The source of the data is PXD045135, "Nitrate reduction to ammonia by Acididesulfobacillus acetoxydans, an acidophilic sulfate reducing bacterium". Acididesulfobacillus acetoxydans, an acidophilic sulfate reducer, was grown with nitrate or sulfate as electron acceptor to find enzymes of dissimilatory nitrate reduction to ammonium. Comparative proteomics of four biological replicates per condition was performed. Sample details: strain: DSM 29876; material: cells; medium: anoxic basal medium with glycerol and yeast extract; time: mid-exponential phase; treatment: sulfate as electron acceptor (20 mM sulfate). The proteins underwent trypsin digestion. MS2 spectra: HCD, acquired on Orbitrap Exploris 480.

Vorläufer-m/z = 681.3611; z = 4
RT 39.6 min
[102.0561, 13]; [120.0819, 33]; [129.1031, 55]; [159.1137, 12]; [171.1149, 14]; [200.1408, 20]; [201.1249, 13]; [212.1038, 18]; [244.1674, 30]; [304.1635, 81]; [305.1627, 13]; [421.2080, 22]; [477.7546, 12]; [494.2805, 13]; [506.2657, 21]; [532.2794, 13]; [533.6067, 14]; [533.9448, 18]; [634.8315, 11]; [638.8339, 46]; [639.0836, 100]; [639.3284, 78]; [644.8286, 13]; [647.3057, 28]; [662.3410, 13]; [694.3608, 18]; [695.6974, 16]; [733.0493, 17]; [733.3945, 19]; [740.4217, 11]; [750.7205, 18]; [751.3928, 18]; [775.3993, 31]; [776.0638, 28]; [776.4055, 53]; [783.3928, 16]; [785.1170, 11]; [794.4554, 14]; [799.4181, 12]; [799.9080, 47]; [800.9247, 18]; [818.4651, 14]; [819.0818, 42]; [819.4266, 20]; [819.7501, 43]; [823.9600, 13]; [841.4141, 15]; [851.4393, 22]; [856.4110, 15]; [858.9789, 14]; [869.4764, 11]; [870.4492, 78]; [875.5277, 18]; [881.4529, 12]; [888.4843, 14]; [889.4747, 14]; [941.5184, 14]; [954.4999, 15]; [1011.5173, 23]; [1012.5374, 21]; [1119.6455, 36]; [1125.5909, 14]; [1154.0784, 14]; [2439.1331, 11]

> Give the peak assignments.
304.1635 y2; 532.2794 y4; 647.3057 y5; 775.3993 y6; 888.4843 y7; 494.2805 y8(2+); 644.8286 y11(2+); 694.3608 y12(2+); 751.3928 y13(2+); 799.9080 y14(2+); 533.6067 y14(3+); 733.0493 y19(3+); 776.0638 y20(3+); 819.0818 y21(3+); 851.4393 y22(3+); 638.8339 y22(4+); 870.4492 y23(3+); 171.1149 b2; 639.3284 b6; 1011.5173 b9; 506.2657 b9(2+); 102.0561 immonium E; 533.9448 y14(3+) 13C; 639.0836 y22(4+) 13C

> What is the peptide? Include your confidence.
LGPEEITRDIPNVGEDVLKDLDER (prob. 99%)